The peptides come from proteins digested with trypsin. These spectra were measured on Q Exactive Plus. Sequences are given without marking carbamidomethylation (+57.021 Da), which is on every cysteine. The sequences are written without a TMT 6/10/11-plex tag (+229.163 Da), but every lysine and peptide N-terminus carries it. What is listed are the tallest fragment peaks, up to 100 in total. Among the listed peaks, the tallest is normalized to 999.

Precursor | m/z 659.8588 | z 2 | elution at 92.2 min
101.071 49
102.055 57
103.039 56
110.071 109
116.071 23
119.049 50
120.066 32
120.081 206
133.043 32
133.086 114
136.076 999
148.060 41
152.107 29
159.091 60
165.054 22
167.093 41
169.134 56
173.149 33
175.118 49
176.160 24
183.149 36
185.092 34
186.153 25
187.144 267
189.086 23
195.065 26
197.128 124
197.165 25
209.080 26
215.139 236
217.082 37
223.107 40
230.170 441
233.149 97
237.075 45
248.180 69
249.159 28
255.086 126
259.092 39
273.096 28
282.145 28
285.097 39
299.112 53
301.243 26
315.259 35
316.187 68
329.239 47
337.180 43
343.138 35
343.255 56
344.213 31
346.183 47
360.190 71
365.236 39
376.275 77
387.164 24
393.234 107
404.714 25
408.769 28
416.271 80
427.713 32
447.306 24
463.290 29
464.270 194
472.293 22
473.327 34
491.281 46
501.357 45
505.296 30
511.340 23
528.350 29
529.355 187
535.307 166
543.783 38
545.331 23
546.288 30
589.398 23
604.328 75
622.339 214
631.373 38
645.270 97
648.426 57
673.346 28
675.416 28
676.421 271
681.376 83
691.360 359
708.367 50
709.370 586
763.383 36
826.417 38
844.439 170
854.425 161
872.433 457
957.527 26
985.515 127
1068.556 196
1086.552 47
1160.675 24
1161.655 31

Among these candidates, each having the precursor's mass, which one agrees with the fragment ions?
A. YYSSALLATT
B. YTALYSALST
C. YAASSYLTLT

YAASSYLTLT, labeled C. Count of matched b and y ions: 2 for A, 2 for B and 9 for C.

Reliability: secure, 99%
Labelled peaks:
y1-H2O 102.055
y1 120.066
Imm-Y 136.076
y2-H2O 215.139
tag ion 230.170
y2 233.149
y3-H2O 316.187
a1 365.236
b1 393.234
b2 464.270
b3 535.307
b4-H2O 604.328
b4 622.339
a5 681.376
b5-H2O 691.360
b5 709.370
a6 844.439
b6-H2O 854.425
b6 872.433
a7 957.527
b7 985.515
b8-H2O 1068.556